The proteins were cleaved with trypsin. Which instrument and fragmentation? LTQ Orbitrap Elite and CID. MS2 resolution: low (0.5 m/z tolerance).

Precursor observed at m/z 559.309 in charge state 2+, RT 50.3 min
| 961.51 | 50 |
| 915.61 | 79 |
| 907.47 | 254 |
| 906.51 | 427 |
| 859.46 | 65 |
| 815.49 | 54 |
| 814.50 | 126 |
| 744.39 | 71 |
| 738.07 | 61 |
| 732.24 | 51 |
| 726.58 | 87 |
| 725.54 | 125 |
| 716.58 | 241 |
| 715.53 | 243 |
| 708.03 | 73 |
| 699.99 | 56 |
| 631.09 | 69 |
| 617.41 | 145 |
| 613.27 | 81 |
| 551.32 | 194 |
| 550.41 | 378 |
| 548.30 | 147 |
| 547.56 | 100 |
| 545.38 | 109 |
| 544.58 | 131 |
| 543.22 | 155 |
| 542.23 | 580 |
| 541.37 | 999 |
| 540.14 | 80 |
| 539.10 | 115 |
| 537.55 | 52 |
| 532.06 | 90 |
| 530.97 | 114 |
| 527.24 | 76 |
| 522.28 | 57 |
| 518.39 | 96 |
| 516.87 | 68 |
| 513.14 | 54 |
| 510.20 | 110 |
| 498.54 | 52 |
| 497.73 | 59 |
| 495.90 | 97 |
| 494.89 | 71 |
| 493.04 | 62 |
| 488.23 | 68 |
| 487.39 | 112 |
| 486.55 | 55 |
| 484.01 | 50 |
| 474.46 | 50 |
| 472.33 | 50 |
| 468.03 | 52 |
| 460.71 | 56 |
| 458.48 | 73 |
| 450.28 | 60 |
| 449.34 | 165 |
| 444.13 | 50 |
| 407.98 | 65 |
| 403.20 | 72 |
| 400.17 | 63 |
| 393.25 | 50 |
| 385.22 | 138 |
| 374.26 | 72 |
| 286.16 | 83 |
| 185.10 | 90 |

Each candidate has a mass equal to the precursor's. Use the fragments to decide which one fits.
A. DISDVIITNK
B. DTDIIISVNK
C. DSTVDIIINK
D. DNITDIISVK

Candidate C: DSTVDIIINK. Totals of matched b and y ions: 0 for A, 0 for B, 11 for C and 1 for D.

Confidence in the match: 99%
Fragment annotation: y3 = 374.26, y4 = 487.39, y6 = 715.53, y7 = 814.50, y7²⁺ = 407.98, y8 = 915.61, y8²⁺ = 458.48, b4 = 403.20, b5 = 518.39, b7 = 744.39, b2-H2O = 185.10, b3-H2O = 286.16, b4-H2O = 385.22, b6-H2O = 613.27, parent-H2O²⁺ = 550.41, y7 13C = 815.49